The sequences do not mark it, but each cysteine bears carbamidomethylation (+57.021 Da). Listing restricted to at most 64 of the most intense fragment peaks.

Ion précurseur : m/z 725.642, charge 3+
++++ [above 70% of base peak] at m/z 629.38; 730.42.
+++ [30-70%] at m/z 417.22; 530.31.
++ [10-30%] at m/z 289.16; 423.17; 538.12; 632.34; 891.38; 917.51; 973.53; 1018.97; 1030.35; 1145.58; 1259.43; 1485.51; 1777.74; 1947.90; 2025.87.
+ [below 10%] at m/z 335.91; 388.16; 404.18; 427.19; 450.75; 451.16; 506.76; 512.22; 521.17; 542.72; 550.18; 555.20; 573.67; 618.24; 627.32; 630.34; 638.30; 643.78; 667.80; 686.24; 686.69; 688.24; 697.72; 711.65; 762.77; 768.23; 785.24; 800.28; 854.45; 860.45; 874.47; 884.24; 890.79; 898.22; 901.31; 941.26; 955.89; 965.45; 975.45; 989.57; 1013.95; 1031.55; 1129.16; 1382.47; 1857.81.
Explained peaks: 289.16 -> y2 | 417.22 -> y3 | 423.17 -> b3 | 506.76 -> y9-18^2 | 530.31 -> y4 | 538.12 -> int. CDM[Oxidation]N[Deamidated] | 629.38 -> y5 | 730.42 -> y6 | 901.31 -> b7 | 973.53 -> y8 | 1030.35 -> b8 | 1145.58 -> y10 | 1259.43 -> b11
Interpretation: VYCDM[Oxidation]N[Deamidated]TEN[Deamidated]GGWTVIQNR (probable, 90%)
Molecular formula: C90H135N25O34S2; Monoisotopic mass: 2173.9045 Da; Explained intensity: 49%; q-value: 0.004; Protein's organism: Homo sapiens; Neutral mass: 2173.904 Da

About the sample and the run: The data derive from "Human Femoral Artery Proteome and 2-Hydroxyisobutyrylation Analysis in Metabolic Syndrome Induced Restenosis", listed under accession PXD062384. The sample was sourced from Homo sapiens. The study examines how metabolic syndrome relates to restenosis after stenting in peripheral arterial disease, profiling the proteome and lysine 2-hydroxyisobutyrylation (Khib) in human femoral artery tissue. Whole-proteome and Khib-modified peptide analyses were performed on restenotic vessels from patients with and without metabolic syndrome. Digest: trypsin. Mass spectrometer: timsTOF Pro. Fragments with a clear isotope pattern were recalculated as singly charged ions.